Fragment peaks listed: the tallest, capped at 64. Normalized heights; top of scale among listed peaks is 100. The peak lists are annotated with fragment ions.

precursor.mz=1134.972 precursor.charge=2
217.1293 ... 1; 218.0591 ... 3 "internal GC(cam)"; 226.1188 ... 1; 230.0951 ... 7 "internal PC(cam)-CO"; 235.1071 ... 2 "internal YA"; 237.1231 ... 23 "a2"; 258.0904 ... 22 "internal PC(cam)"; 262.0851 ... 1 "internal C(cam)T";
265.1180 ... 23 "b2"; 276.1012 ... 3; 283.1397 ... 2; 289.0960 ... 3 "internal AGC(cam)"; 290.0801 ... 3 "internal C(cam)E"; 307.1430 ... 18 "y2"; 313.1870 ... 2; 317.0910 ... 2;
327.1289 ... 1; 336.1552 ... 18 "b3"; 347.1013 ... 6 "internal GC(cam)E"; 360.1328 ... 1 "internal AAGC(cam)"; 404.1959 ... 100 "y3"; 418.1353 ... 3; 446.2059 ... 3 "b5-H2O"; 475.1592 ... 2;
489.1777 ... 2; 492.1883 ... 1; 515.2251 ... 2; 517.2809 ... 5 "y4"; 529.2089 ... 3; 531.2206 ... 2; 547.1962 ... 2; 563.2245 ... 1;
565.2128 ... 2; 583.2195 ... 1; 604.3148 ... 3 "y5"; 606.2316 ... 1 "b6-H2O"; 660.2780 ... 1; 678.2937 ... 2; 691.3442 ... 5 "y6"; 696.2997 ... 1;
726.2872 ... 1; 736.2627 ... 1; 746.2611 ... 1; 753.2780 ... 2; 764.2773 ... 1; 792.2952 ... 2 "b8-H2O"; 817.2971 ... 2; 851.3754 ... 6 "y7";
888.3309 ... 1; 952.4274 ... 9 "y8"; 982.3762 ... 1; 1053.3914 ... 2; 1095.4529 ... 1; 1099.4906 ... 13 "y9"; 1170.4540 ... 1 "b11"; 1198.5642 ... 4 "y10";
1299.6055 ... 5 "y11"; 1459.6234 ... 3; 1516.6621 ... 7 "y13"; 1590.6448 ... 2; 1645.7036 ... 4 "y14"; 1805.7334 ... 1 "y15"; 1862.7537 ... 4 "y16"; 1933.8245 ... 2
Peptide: TYAAGC(cam)EGC(cam)TVFTC(cam)SSIPC(cam)K [very high, 99%]
Mods: carbamidomethylation on C6, carbamidomethylation on C9, carbamidomethylation on C14 and carbamidomethylation on C19; Formula: C93H145N25O33S4; Explained intensity: 84%; Observed mass: 2267.929 Da

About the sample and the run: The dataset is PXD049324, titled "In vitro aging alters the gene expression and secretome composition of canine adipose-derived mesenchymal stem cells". Species sampled: Canis lupus familiaris. The study asks how in vitro aging (serial passaging) of canine adipose-derived mesenchymal stem cells changes their gene expression and secretome. Conditioned serum-free medium was collected from cells of six donors at passages 3 and 6 and analysed by LC-MS/MS proteomics. Sample details: strain: adipose-derived mesenchymal stem cells; material: secretome (conditioned culture medium); health: healthy donor; medium: serum-free DMEM low glucose, 48 h; extract: TCA/deoxycholate protein precipitation, trypsin digest. Enzymatic digestion was performed using trypsin. Instrument: Q Exactive Plus.